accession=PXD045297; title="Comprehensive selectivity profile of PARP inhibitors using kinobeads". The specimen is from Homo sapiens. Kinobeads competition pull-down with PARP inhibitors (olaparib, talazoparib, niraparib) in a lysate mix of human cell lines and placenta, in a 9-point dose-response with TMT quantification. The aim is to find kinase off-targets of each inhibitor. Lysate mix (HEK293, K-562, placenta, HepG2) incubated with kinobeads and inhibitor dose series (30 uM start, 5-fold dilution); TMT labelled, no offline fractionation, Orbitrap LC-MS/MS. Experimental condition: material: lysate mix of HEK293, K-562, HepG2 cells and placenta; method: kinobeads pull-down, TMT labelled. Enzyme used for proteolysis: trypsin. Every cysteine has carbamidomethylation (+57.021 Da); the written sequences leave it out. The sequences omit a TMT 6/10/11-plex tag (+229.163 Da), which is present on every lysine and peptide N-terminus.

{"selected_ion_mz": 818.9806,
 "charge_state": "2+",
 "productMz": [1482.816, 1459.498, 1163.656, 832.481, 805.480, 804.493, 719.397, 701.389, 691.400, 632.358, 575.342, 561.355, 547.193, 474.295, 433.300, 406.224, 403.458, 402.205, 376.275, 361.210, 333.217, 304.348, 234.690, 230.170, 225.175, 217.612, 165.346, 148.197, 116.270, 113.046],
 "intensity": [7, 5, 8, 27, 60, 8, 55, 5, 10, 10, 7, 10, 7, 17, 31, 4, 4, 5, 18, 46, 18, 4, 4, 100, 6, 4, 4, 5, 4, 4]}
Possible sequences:
* MLTGSLPFQGK (confidence 0.99)
Mods: only the fixed ones; Elemental formula: C69[13C]8H127N15[15N]2O19S; Calculated monoisotopic mass: 1635.9424 Da; Cleavages seen: 9 of 10; Measured neutral mass: 1635.947 Da; Stretches of unproven order: P7-F8
Matched peaks:
  230.17 whole tag
  333.22 a(1)
  361.21 b(1)
  376.28 y(1)
  433.30 y(2)
  474.30 b(2)
  561.36 y(3)
  575.34 b(3)
  632.36 b(4)
  691.40 y(4)-NH3
  701.39 b(5)-H2O
  719.40 b(5)
  805.48 y(5)
  832.48 b(6)
  1163.66 y(9)